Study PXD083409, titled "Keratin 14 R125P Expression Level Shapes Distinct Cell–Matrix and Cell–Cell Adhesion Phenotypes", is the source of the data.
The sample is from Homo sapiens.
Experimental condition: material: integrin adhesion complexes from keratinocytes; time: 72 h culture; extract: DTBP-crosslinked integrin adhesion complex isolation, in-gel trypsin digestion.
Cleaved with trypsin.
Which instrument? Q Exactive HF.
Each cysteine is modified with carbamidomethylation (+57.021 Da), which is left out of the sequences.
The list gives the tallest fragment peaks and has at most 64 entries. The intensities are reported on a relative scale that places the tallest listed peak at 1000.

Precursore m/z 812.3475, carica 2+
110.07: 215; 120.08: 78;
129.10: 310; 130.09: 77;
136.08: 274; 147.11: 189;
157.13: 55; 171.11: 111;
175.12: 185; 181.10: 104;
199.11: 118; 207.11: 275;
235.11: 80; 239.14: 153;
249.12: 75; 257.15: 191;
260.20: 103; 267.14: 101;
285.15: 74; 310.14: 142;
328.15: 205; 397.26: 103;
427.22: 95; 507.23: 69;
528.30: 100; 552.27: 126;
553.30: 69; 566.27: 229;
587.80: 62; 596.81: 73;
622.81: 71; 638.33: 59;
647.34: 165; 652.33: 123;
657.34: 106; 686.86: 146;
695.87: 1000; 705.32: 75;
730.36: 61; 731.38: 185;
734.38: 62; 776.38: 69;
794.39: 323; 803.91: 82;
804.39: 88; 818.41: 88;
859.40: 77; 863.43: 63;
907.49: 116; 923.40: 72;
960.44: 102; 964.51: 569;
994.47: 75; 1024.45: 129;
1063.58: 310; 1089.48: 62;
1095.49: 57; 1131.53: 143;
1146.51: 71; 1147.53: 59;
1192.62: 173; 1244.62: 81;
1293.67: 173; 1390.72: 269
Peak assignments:
  175.12 y1
  257.15 a2
  267.14 b2-H2O
  285.15 b2
  507.23 y4
  730.36 y7-CH4SO
  859.40 y8-CH4SO
  923.40 y8
  1024.45 y9
  1095.49 y10
  1146.51 y11-CH4SO
First choice: [Acetyl]-ELEDATETADAM[Oxidation]NR (prob. 0.35)
Precursor neutral mass: 1622.680 Da